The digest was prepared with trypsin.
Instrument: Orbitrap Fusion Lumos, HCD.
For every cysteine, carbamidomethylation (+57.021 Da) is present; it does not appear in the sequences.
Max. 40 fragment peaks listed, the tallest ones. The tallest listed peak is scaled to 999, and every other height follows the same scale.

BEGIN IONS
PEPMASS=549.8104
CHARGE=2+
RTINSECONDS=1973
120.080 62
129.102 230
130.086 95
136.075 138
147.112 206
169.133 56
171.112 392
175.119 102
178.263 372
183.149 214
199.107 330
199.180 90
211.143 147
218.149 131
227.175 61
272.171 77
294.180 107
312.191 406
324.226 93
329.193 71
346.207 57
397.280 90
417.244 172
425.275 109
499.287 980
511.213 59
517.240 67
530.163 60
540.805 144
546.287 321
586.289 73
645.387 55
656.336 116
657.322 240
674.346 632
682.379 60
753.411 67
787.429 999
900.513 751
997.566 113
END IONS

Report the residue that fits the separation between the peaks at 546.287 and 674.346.
Peak-to-peak difference 128.059; matches glutamine (Q), residue mass 128.059.

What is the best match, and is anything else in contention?
TPLLQEAQAK - high, 99%

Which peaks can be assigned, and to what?
147.112 y1 +K, 218.149 y2 +A, 346.207 y3 +Q, 417.244 y4 +A, 546.287 y5 +E, 674.346 y6 +Q, 787.429 y7 +L, 900.513 y8 +L, 997.566 y9 +P, 499.287 y9^2, 199.107 b2 +TP, 312.191 b3 +L, 425.275 b4 +L, 682.379 b6 +QE, 753.411 b7 +A, 129.102 y1-H2O, 130.086 y1-NH3, 656.336 y6-H2O, 657.322 y6-NH3, 294.180 b3-H2O, 171.112 a2, 397.280 a4, 540.805 precursor-H2O^2, 183.149 int. PL-CO, 199.180 int. LL-CO, 211.143 int. PL, 227.175 int. LL, 324.226 int. PLL